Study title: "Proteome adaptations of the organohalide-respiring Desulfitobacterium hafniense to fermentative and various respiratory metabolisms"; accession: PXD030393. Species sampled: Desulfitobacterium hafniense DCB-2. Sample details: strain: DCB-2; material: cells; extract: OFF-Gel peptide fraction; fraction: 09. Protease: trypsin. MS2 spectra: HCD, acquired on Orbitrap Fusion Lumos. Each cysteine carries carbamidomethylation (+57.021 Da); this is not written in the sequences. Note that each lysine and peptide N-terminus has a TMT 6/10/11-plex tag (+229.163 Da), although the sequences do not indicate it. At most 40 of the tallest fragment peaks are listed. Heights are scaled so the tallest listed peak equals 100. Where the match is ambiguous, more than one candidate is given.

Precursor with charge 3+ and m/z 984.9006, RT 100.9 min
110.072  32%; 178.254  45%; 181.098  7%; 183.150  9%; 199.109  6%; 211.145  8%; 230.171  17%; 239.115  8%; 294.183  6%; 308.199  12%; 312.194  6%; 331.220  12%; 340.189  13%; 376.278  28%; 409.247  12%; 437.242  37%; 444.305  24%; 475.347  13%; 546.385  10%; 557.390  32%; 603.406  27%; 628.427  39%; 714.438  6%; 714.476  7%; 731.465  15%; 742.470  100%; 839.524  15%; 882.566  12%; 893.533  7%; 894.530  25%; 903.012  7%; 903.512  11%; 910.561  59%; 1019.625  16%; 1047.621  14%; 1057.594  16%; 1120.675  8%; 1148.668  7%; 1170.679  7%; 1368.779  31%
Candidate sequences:
1) TLLANPAHTPPLEPTLYYQGAVK (confidence 99%)
Mods: only the fixed ones
Elemental formula: C132[13C]8H220N30[15N]2O37
Calculated mass: 2951.6526 Da
Precursor mass error: +9.3 ppm
Intensity explained: 94%
Cleavages seen: 18 of 22
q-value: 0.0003
From protein: Rqc2 homolog RqcH (rqcH, B8FSE3)
Protein positions: 240-262
Organism: Desulfitobacterium hafniense
Precursor neutral mass: 2951.680 Da
Cleavage: one end was not made by the enzyme
Residues whose order the peaks leave open: P10-E13, P14-T15
Identified fragments: imm(H) (110.072), TP-18 internal (181.098), PL-28 internal (183.150), TP internal (199.109), PL internal (211.145), whole tag (230.171), HT internal (239.115), PTL-18 internal (294.183), PPL internal (308.199), PTL internal (312.194), b1 (331.220), PLE internal (340.189), y1 (376.278), TPPL internal (409.247), PPLE internal (437.242), b2 (444.305), y2 (475.347), y3 (546.385), b3 (557.390), y4 (603.406), b4 (628.427), y5-17 (714.438), a5 (714.476), y5 (731.465), b5 (742.470), b6 (839.524), a7 (882.566), b7-17 (893.533), y6 (894.530), y14^2 (903.012), y14^2 iso1 (903.512), b7 (910.561), a8 (1019.625), b8 (1047.621), y7 (1057.594), a9 (1120.675), b9 (1148.668), y8 (1170.679), y10 (1368.779)